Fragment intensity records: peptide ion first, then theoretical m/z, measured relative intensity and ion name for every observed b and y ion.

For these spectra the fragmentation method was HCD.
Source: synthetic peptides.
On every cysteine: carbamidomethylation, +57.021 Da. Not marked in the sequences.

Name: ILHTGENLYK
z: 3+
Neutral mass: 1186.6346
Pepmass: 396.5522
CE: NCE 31
- 147.113,759 (y1)
- 310.176,889 (y2)
- 364.234,280 (b3)
- 423.260,240 (y3)
- 465.282,40 (b4)
- 481.241,669 (y8^2+)
- 522.303,120 (b5)
- 537.303,230 (y4)
- 537.783,230 (y9^2+)
- 651.346,190 (b6)
- 666.346,50 (y5)
- 723.367,330 (y6)
- 765.389,390 (b7)
- 824.415,999 (y7)
END

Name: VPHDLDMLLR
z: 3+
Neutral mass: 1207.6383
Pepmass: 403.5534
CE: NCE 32
- 175.119,709 (y1)
- 197.128,60 (b2)
- 201.147,40 (y3^2+)
- 225.111,40 (b4^2+)
- 288.203,999 (y2)
- 334.187,70 (b3)
- 339.166,50 (b6^2+)
- 401.287,929 (y3)
- 449.214,140 (b4)
- 506.766,539 (y8^2+)
- 532.328,529 (y4)
- 555.292,90 (y9^2+)
- 562.298,50 (b5)
- 647.354,210 (y5)
- 677.325,260 (b6)
- 760.439,200 (y6)
- 808.366,50 (b7)
- 875.466,500 (y7)
- 1012.524,70 (y8)
END

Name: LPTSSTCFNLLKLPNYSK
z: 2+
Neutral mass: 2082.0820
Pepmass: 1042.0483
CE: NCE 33
- 147.113,30 (y1)
- 211.144,110 (b2)
- 234.145,80 (y2)
- 312.192,50 (b3)
- 397.208,130 (y3)
- 399.224,50 (b4)
- 486.256,30 (b5)
- 511.251,80 (y4)
- 608.304,999 (y5)
- 721.388,330 (y6)
- 747.334,20 (b7)
- 748.900,20 (y12^2+)
- 799.424,20 (y13^2+)
- 842.940,20 (y14^2+)
- 849.483,220 (y7)
- 886.456,60 (y15^2+)
- 894.403,30 (b8)
- 936.980,40 (y16^2+)
- 962.567,150 (y8)
- 985.506,260 (y17^2+)
- 1008.445,120 (b9)
- 1075.651,70 (y9)
- 1121.530,130 (b10)
- 1189.694,90 (y10)
- 1234.614,70 (b11)
- 1336.762,60 (y11)
- 1362.709,90 (b12)
- 1475.793,110 (b13)
- 1496.793,50 (y12)
- 1597.841,30 (y13)
- 1684.873,30 (y14)
END

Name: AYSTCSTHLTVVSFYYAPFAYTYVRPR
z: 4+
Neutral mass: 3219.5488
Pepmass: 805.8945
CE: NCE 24
- 175.119,111 (y1)
- 235.108,289 (b2)
- 322.140,67 (b3)
- 423.896,44 (y10^3+)
- 556.284,44 (y13^3+)
- 561.748,44 (b10^2+)
- 586.814,44 (y9^2+)
- 605.307,44 (y14^3+)
- 611.282,67 (b11^2+)
- 635.341,577 (y10^2+)
- 660.816,67 (b12^2+)
- 670.859,511 (y11^2+)
- 704.332,111 (b13^2+)
- 752.391,999 (y12^2+)
- 777.867,111 (b14^2+)
- 833.922,888 (y13^2+)
- 859.398,67 (b15^2+)
- 907.457,511 (y14^2+)
- 933.464,266 (y23^3+)
- 950.973,843 (y15^2+)
- 967.146,67 (y24^3+)
- 996.157,621 (y25^3+)
- 1000.507,333 (y16^2+)
- 1050.041,111 (y17^2+)
- 1100.565,111 (y18^2+)
- 1122.488,133 (b10)
- 1157.107,44 (y19^2+)
- 1221.557,178 (b11)
- 1320.625,89 (b12)
END

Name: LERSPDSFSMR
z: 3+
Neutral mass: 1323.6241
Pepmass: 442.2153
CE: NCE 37
- 175.119,569 (y1)
- 243.134,50 (b2)
- 243.637,20 (b4^2+)
- 292.164,160 (b5^2+)
- 306.159,200 (y2)
- 349.677,40 (b6^2+)
- 393.191,999 (y3)
- 399.235,170 (b3)
- 420.189,20 (y7^2+)
- 486.267,190 (b4)
- 540.260,320 (y4)
- 541.756,150 (y9^2+)
- 606.277,270 (y10^2+)
- 627.292,529 (y5)
- 698.347,410 (b6)
- 742.319,140 (y6)
- 785.379,130 (b7)
- 839.372,80 (y7)
- 926.404,70 (y8)
END

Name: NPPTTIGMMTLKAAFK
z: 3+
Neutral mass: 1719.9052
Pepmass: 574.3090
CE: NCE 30
- 147.113,140 (y1)
- 212.103,150 (b2)
- 282.679,10 (y5^2+)
- 294.181,90 (y2)
- 309.156,10 (b3)
- 365.218,50 (y3)
- 389.745,70 (y7^2+)
- 436.255,110 (y4)
- 455.265,70 (y8^2+)
- 520.785,40 (y9^2+)
- 549.296,320 (y10^2+)
- 564.350,100 (y5)
- 605.838,270 (y11^2+)
- 656.362,260 (y12^2+)
- 677.434,80 (y6)
- 681.357,10 (b7)
- 706.886,310 (y13^2+)
- 755.412,999 (y14^2+)
- 778.482,180 (y7)
- 803.938,80 (y15^2+)
- 909.523,120 (y8)
- 1040.563,60 (y9)
- 1097.585,230 (y10)
- 1210.669,50 (y11)
- 1311.716,40 (y12)
END

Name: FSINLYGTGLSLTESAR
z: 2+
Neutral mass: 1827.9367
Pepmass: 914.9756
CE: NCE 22
- 175.119,43 (y1)
- 235.108,43 (b2)
- 246.156,22 (y2)
- 333.188,87 (y3)
- 348.192,22 (b3)
- 462.235,239 (b4)
- 563.278,174 (y5)
- 575.319,282 (b5)
- 627.820,22 (y12^2+)
- 676.362,109 (y6)
- 738.382,195 (b6)
- 741.383,109 (y14^2+)
- 763.394,369 (y7)
- 795.404,43 (b7)
- 797.925,109 (y15^2+)
- 876.479,130 (y8)
- 896.451,65 (b8)
- 933.500,434 (y9)
- 953.473,43 (b9)
- 1034.548,217 (y10)
- 1066.557,87 (b10)
- 1091.569,999 (y11)
- 1153.589,22 (b11)
- 1254.632,825 (y12)
- 1367.721,152 (y13)
- 1481.759,109 (y14)
END

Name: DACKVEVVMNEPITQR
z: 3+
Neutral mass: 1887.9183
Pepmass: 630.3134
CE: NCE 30
- 175.119,60 (y1)
- 187.071,60 (b2)
- 303.178,12 (y2)
- 307.685,265 (y5^2+)
- 347.102,48 (b3)
- 401.692,60 (b7^2+)
- 404.225,180 (y3)
- 451.226,48 (b8^2+)
- 517.309,108 (y4)
- 573.768,12 (b10^2+)
- 574.265,72 (b5)
- 614.362,999 (y5)
- 638.289,96 (b11^2+)
- 703.308,156 (b6)
- 743.405,132 (y6)
- 802.376,373 (b7)
- 857.448,313 (y7)
- 901.445,277 (b8)
- 988.488,156 (y8)
- 1032.485,96 (b9)
- 1146.528,12 (b10)
END

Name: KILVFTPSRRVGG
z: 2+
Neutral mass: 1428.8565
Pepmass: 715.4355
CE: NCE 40
- 242.186,454 (b2)
- 355.270,636 (b3)
- 364.712,182 (y7^2+)
- 388.230,545 (y4)
- 454.339,272 (b4)
- 488.770,182 (y9^2+)
- 538.304,272 (y10^2+)
- 544.331,272 (y5)
- 594.846,999 (y11^2+)
- 601.407,91 (b5)
- 651.388,272 (y12^2+)
- 702.455,91 (b6)
- 728.416,545 (y7)
- 829.464,272 (y8)
- 976.532,636 (y9)
- 1075.601,363 (y10)
- 1188.685,272 (y11)
END

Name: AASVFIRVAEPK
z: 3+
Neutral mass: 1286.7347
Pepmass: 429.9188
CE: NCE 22
- 143.081,130 (b2)
- 230.114,20 (b3)
- 244.166,120 (y2)
- 406.753,20 (y7^2+)
- 480.287,190 (y8^2+)
- 529.821,90 (y9^2+)
- 573.338,999 (y10^2+)
- 608.856,210 (y11^2+)
END

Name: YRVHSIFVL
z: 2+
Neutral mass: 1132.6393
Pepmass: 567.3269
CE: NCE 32
- 132.102,90 (y1)
- 231.170,240 (y2)
- 278.653,140 (b4^2+)
- 320.172,50 (b2)
- 322.169,669 (b5^2+)
- 378.239,20 (y3)
- 378.711,969 (b6^2+)
- 419.240,20 (b3)
- 452.245,999 (b7^2+)
- 501.780,110 (b8^2+)
- 556.299,190 (b4)
- 643.331,599 (b5)
- 756.415,909 (b6)
- 903.484,989 (b7)
- 1002.552,130 (b8)
END

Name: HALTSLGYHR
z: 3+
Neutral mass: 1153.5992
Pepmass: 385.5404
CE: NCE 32
- 156.593,90 (y2^2+)
- 175.119,539 (y1)
- 209.103,470 (b2)
- 238.124,90 (y3^2+)
- 266.635,80 (y4^2+)
- 312.178,260 (y2)
- 322.187,170 (b3)
- 366.693,10 (y6^2+)
- 422.222,10 (b8^2+)
- 423.235,70 (b4)
- 475.241,230 (y3)
- 510.267,190 (b5)
- 532.263,999 (y4)
- 645.347,140 (y5)
- 680.373,20 (b7)
- 732.379,80 (y6)
- 833.426,60 (y7)
END

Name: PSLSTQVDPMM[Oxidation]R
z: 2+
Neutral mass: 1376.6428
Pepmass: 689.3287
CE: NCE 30
- 175.119,60 (y1)
- 185.092,390 (b2)
- 298.176,200 (b3)
- 385.208,160 (b4)
- 486.256,480 (b5)
- 550.248,999 (y4)
- 597.286,20 (y10^2+)
- 614.314,100 (b6)
- 665.275,330 (y5)
- 713.383,70 (b7)
- 764.343,360 (y6)
- 828.410,340 (b8)
- 892.402,290 (y7)
- 993.449,320 (y8)
- 1080.481,440 (y9)
- 1193.565,130 (y10)
- 1280.597,160 (y11)
END